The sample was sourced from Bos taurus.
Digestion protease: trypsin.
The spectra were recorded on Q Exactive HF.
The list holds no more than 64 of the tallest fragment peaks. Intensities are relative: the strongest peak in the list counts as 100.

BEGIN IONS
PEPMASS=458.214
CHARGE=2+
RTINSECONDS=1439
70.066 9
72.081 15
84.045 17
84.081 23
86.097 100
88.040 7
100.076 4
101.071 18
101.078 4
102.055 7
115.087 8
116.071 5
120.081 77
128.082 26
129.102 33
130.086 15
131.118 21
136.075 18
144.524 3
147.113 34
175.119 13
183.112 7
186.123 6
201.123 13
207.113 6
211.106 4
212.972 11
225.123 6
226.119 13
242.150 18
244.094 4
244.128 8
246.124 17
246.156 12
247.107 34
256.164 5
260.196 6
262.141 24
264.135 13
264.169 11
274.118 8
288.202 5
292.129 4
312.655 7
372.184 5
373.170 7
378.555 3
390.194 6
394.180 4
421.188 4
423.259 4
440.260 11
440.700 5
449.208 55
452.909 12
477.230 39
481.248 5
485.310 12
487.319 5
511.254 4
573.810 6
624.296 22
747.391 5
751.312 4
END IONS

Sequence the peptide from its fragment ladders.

A neutral mass of 914.413 Da follows from the precursor at m/z 458.214 with charge 2+.

The y series goes from the C-terminus, and its starting value is water plus a proton (19.018):
y1 147.113: +128.095 = K
y2 262.141: +115.028 = D
y3 390.194: +128.053 = Q
y4 477.230: +87.036 = S
y5 624.296: +147.066 = F
Delta mass, final y ion to intact peptide (MH+): 291.12 = a gap, perhaps Q + Y

That gives {291.12}FSQDK; these steps do not settle the rest.

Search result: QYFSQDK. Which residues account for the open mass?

291.12 Da is QY, whose residues add up to 291.122.
The whole peptide comes to 914.413 Da, against 914.413 measured.

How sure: 99%
Peak annotations: y1 (147.113), y2 (262.141), y3 (390.194), y4 (477.230), y5 (624.296), y5^2+ (312.655), y6^2+ (394.180), b2 (292.129), y1-H2O (129.102), y1-NH3 (130.086), y2-H2O (244.128), y3-H2O (372.184), y3-NH3 (373.170), b2-H2O (274.118), b3-H2O (421.188), b6-H2O (751.312), a1 (101.071), a2 (264.135), precursor-H2O^2+ (449.208), internal QD (244.094), immonium Q-NH3 (84.045), immonium K-NH3 (84.081), immonium D (88.040), immonium F (120.081), immonium Y (136.075)